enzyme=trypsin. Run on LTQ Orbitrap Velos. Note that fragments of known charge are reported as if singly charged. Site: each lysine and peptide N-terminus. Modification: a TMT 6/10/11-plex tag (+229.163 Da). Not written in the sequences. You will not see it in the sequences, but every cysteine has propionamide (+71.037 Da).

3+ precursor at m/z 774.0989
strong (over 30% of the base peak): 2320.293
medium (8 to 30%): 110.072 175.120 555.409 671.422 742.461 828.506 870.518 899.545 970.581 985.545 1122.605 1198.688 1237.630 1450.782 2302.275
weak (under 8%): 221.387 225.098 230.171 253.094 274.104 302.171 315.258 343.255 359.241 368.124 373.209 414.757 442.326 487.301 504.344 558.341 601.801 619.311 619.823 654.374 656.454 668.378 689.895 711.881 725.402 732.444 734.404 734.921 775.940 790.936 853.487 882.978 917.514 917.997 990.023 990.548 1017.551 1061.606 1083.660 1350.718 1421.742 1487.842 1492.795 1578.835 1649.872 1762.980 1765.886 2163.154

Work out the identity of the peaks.
y1 +R (175.120) | y3 +AI (359.241) | y4 +Q (487.301) | y5 +A (558.341) | y6 +L (671.422) | y7 +A (742.461) | y8 +Q (870.518) | y9 +D (985.545) | y10 +H (1122.605) | y11 +D (1237.630) | y11^2 (619.311) | y12 +L (1350.718) | y13 +A (1421.742) | y14 +A (1492.795) | y17 +TGD (1765.886) | b1 +I (343.255) | b2 +V (442.326) | b3 +I (555.409) | b4 +T (656.454) | b6 +GD (828.506) | b7 +A (899.545) | b8 +A (970.581) | b9 +L (1083.660) | b10 +D (1198.688) | b11^2 +H (668.378) | b12 +D (1450.782) | b13 +Q (1578.835) | b14 +A (1649.872) | b15 +L (1762.980) | y8-NH3 (853.487) | a1 (315.258) | precursor (2320.293) | int(DH-CO) (225.098) | int(DH) (253.094) | int(TGD) (274.104) | int(DHD) (368.124) | immonium H (110.072) | tag ion (230.171)

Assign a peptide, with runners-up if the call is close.
IVITGDAALDHDQALAQAIR
Confidence: 99%

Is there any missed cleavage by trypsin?
No missed sites.

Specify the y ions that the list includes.
y1, y3, y4, y5, y6, y7, y8, y9, y10, y11, y12, y13, y14 and y17.

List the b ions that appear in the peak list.
b1, b2, b3, b4, b6, b7, b8, b9, b10, b11, b12, b13, b14 and b15.

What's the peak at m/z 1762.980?
Identity of m/z 1762.980: b15 - the first 15 residues (IVITGDAALDHDQAL), charge 1+.